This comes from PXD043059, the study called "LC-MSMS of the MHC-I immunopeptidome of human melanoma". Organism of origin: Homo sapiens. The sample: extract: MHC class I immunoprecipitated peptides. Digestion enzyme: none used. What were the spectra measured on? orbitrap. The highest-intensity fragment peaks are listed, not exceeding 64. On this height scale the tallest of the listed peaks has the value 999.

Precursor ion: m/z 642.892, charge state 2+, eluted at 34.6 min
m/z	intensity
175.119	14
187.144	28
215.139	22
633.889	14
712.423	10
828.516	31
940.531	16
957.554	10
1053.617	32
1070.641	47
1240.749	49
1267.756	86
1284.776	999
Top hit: TIIEVNGKRVR - high
Modified residues: none; Formula: C55H101N19O16; Share of listed intensity explained: 90%; Bond coverage: 4 of 10; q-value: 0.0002; Taxon: Homo sapiens; Order not shown by the fragments: T1-I2, V5-V10
Fragment ions: 175.119: y1 | 187.144: a2 | 215.139: b2 | 633.889: parent-H2O++ | 712.423: y6-NH3 | 828.516: y7 | 940.531: y8-NH3 | 957.554: y8 | 1053.617: y9-NH3 | 1070.641: y9 | 1284.776: parent